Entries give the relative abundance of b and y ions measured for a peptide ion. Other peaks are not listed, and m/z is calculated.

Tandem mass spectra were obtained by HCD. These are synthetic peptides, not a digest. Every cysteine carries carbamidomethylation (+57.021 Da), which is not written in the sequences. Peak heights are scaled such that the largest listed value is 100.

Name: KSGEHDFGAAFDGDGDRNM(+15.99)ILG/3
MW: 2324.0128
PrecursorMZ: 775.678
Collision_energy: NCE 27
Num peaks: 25
189.1234 49 y_2
302.2074 5 y_3
402.1983 4 b_4
429.6907 12 b_8++
465.2092 51 b_9++
500.7278 93 b_10++
574.2620 41 b_11++
631.7755 52 b_12++
660.2862 11 b_13++
717.7997 15 b_14++
801.3526 8 b_7
803.8239 6 b_16++
881.8745 7 b_17++
891.4353 11 y_8
929.4112 11 b_9
938.8959 27 b_18++
1000.4483 31 b_10
1006.4622 7 y_9
1012.4136 100 b_19++
1055.4502 27 y_20++
1063.4836 15 y_10
1068.9556 89 b_20++
1147.5167 6 b_11
1178.5106 14 y_11
1262.5437 6 b_12

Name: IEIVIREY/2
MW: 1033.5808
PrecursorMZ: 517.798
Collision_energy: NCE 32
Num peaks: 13
182.0812 4 y_1
243.1339 55 b_2
340.1923 1 y_5++
356.2180 9 b_3
396.7343 1 y_6++
455.2864 1 b_4
467.2249 9 y_3
580.3090 31 y_4
679.3774 53 y_5
724.4716 1 b_6
792.4614 100 y_6
853.5142 1 b_7
921.5040 37 y_7

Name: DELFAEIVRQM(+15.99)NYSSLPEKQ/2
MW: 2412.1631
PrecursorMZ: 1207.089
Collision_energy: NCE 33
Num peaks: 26
147.0764 6 y_1
245.0768 17 b_2
275.1714 50 y_2
358.1609 18 b_3
404.2140 5 y_3
501.2667 100 y_4
505.2293 6 b_4
576.2664 5 b_5
601.3142 1 b_10++
614.3508 8 y_5
701.3828 4 y_6
705.3090 7 b_6
788.4149 5 y_7
813.3851 2 b_13++
818.3931 3 b_7
854.9380 1 y_14++
917.4615 1 b_8
919.4593 1 y_15++
951.4782 2 y_8
1065.5211 1 y_9
1073.5626 3 b_9
1085.0541 1 y_18++
1149.5753 2 y_19++
1201.6212 2 b_10
1348.6566 1 b_11
1462.6995 1 b_12

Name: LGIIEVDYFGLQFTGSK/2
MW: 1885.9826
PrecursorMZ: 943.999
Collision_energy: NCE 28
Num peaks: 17
147.1128 7 y_1
284.1969 62 b_3
291.1663 10 y_3
392.2140 9 y_4
397.2809 9 b_4
526.3235 23 b_5
539.2824 20 y_5
667.3409 23 y_6
780.4250 100 y_7
802.4037 7 y_14++
837.4465 60 y_8
903.4822 11 b_8
984.5149 59 y_9
1147.5782 31 y_10
1262.6052 81 y_11
1361.6736 52 y_12
1490.7162 46 y_13

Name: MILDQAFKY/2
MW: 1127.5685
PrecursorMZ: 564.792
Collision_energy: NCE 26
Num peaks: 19
182.0812 7 y_1
245.1318 41 b_2
310.1761 12 y_2
328.6738 1 y_5++
358.2159 4 b_3
442.7292 4 y_7++
457.2445 6 y_3
473.2428 3 b_4
474.2546 1 b_8++
499.2713 2 y_8++
528.2817 4 y_4
601.3014 1 b_5
656.3402 7 y_5
672.3385 5 b_6
771.3672 24 y_6
819.4069 6 b_7
884.4512 100 y_7
947.5019 3 b_8
997.5353 15 y_8

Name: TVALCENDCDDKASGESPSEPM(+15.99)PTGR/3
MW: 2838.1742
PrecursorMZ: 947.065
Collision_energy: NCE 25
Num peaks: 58
175.1190 2 y_1
201.1234 72 b_2
232.1404 7 y_2
272.1605 91 b_3
337.6682 21 y_6++
385.2445 24 b_4
430.2408 27 y_4
494.2318 76 y_9++
537.7479 35 y_10++
545.2752 7 b_5
577.2762 2 y_5
602.2692 1 y_11++
630.7799 6 y_12++
674.3178 72 b_6
674.3290 72 y_6
709.8145 3 y_14++
711.2872 2 b_12++
746.8058 4 b_13++
773.8619 8 y_15++
788.3607 4 b_7
790.3218 6 b_14++
803.3716 8 y_7
818.8325 4 b_15++
831.3754 8 y_16++
883.3538 14 b_16++
888.8889 6 y_17++
890.4036 13 y_8
903.3876 5 b_8
926.8698 24 b_17++
968.9042 16 y_18++
975.3962 2 b_18++
987.4564 90 y_9
1018.9122 3 b_19++
1026.4177 17 y_19++
1063.4183 2 b_9
1074.4884 33 y_10
1083.4335 48 b_20++
1083.4391 48 y_20++
1147.9604 55 y_21++
1178.4452 3 b_10
1203.5310 5 y_11
1205.4777 4 b_22++
1227.9757 100 y_22++
1260.5525 13 y_12
1284.5178 41 y_23++
1293.4722 5 b_11
1320.0364 90 y_24++
1347.5845 10 y_13
1369.5706 1 y_25++
1418.6216 4 y_14
1421.5671 2 b_12
1492.6042 6 b_13
1546.7166 2 y_15
1579.6364 3 b_14
1636.6577 1 b_15
1661.7435 2 y_16
1765.7003 6 b_16
1852.7324 7 b_17

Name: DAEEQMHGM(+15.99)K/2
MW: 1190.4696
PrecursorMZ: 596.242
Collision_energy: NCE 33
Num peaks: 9
147.1128 71 y_1
187.0713 100 b_2
316.1139 33 b_3
351.1697 30 y_3
488.2286 28 y_4
538.7286 34 y_9++
747.3276 32 y_6
876.3702 33 y_7
1005.4128 35 y_8

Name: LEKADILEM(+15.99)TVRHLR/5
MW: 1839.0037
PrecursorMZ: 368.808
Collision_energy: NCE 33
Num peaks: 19
175.1190 100 y_1
213.1346 6 y_3++
227.4820 2 y_5+++
243.1339 15 b_2
279.1501 5 b_5++
288.2030 28 y_2
291.1852 14 y_4++
340.7194 53 y_5++
371.2289 9 b_3
391.2432 62 y_6++
425.2619 39 y_3
442.2660 7 b_4
464.7609 22 y_7++
529.2822 44 y_8++
557.2930 35 b_5
585.8242 19 y_9++
642.3663 4 y_10++
670.3770 22 b_6
783.4611 4 b_7

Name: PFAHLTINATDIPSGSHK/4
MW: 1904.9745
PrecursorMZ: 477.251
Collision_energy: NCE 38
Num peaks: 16
147.1128 66 y_1
245.1284 19 b_2
284.1717 26 y_2
306.6586 42 y_6++
316.1656 12 b_3
334.1818 27 b_6++
428.2252 16 y_4
447.7452 68 b_8++
453.2245 29 b_4
483.2638 27 b_9++
515.2573 53 y_5
566.3085 18 b_5
612.3100 100 y_6
667.3562 37 b_6
780.4403 14 b_7
894.4832 20 b_8